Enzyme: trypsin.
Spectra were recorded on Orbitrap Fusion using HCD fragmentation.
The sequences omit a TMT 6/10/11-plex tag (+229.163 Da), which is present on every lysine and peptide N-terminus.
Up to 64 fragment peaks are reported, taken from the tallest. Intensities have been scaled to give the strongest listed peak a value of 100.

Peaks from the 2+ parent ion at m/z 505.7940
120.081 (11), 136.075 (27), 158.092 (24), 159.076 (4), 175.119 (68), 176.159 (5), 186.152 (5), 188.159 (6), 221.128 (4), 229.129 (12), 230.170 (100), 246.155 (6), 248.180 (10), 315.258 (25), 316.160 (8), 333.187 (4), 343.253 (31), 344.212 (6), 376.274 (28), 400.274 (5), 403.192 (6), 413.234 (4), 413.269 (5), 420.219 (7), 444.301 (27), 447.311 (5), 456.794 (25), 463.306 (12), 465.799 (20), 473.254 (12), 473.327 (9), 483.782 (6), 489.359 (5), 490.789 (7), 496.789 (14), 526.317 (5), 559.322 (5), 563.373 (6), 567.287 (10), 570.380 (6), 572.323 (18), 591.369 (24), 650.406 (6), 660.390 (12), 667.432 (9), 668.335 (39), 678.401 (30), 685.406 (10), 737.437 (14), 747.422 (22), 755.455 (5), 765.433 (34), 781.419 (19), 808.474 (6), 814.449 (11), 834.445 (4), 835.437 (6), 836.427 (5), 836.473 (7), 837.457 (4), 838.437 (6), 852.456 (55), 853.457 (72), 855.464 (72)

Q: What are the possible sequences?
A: LTFSSAR 99%

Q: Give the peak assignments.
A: tag ion at 230.170, y(1) at 175.119, y(6) at 668.335, b(5) at 765.433, b(1) at 343.253, b(4) at 678.401, b(2) at 444.301, a(1) at 315.258, y(1)-NH3 at 158.092, b(3) at 591.369, b(5)-H2O at 747.422, precursor-H2O 2+ at 496.789, a(5) at 737.437, y(2)-NH3 at 229.129, b(4)-H2O at 660.390, immonium F at 120.081, y(5) at 567.287, y(3)-NH3 at 316.160, b(6) at 836.473, y(4) at 420.219, a(6) at 808.474, a(3) at 563.373, y(2) at 246.155, a(4) at 650.406, y(4)-NH3 at 403.192, y(3) at 333.187

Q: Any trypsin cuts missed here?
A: None were missed.